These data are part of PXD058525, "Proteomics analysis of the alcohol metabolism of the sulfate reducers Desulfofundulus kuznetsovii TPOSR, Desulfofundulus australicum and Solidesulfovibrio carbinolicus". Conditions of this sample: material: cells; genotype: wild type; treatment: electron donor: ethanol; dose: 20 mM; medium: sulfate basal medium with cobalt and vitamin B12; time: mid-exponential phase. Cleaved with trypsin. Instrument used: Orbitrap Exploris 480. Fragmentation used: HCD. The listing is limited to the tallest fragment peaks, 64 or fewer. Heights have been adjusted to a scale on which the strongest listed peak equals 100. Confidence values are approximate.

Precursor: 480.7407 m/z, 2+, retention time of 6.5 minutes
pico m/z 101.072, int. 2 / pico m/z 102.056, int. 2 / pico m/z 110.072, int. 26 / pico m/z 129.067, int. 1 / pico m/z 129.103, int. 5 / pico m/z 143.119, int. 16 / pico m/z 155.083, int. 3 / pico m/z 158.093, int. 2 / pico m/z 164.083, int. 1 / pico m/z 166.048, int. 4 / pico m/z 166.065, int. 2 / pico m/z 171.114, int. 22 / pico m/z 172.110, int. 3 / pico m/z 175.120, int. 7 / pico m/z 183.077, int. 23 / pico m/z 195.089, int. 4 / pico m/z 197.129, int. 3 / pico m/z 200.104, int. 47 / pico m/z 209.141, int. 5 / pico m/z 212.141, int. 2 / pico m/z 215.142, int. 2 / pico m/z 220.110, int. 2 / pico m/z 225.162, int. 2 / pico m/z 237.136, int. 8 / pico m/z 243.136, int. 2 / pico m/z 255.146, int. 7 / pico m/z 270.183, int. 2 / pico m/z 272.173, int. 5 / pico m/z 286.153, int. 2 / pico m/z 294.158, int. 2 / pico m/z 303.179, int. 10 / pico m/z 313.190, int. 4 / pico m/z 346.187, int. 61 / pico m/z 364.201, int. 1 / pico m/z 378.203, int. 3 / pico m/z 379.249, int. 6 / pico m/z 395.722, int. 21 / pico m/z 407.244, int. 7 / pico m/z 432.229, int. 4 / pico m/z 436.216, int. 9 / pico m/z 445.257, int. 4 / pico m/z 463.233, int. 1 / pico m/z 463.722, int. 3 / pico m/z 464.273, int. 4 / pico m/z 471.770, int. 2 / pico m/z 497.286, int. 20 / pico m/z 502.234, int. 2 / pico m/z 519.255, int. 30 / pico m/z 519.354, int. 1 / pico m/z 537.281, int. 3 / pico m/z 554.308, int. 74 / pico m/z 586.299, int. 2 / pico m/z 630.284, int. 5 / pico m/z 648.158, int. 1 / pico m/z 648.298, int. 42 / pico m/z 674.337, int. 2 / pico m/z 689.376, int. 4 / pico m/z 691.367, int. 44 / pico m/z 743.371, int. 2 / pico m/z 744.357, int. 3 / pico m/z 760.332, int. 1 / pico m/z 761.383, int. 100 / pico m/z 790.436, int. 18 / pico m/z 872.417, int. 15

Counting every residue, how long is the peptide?
Residues: 8.

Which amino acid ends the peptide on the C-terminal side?
Arginine, R.

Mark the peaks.
175.120 -> y1 +R; 303.179 -> y2 +Q; 519.255 -> y4 +SE; 648.298 -> y5 +E; 761.383 -> y6 +L; 200.104 -> b2 +AQ; 313.190 -> b3 +L; 158.093 -> y1-NH3; 286.153 -> y2-NH3; 630.284 -> y5-H2O; 743.371 -> y6-H2O; 744.357 -> y6-NH3; 872.417 -> y7-NH3; 436.216 -> y7-H2O++; 183.077 -> b2-NH3; 172.110 -> a2; 215.142 -> int LE-CO; 243.136 -> int LE; 101.072 -> Q immonium; 102.056 -> E immonium

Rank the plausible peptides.
- AQLESEQR	0.90

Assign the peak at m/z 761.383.
m/z 761.383 is y6: the last 6 residues (LESEQR), charge 1+.

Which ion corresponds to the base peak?
The signal at m/z 761.383 is annotated y6: the last 6 residues (LESEQR), charge 1+.

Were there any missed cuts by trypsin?
Count: 0.